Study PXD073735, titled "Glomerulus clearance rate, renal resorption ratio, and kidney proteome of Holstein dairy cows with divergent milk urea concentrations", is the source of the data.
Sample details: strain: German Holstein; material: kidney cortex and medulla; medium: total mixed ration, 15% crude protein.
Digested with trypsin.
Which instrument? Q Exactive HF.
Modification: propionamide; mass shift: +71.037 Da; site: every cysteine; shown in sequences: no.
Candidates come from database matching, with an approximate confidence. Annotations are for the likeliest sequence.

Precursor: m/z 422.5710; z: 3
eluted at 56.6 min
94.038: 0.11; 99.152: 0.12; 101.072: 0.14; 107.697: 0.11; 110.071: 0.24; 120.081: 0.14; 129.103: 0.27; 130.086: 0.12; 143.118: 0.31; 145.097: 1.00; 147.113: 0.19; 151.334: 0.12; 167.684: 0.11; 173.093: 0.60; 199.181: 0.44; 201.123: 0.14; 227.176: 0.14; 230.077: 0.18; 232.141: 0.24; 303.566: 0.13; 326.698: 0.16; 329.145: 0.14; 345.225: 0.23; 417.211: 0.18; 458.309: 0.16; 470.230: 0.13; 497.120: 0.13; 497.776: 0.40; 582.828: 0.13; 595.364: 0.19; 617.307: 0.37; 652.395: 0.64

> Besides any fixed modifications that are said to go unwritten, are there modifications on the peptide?
No, there is none to report.

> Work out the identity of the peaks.
110.071: immonium H, 145.097: a2, 173.093: b2, 199.181: int LL-CO, 227.176: int LL, 230.077: int ND, 232.141: y2, 326.698: y6++, 329.145: int VND, 345.225: y3, 458.309: y4, 497.776: y9++, 582.828: y11++, 595.364: y5, 652.395: y6

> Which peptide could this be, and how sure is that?
TAVNDLGHLLGR
Confidence: very high

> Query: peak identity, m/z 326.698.
m/z 326.698 = y6++; the last 6 residues (GHLLGR), charge 2+.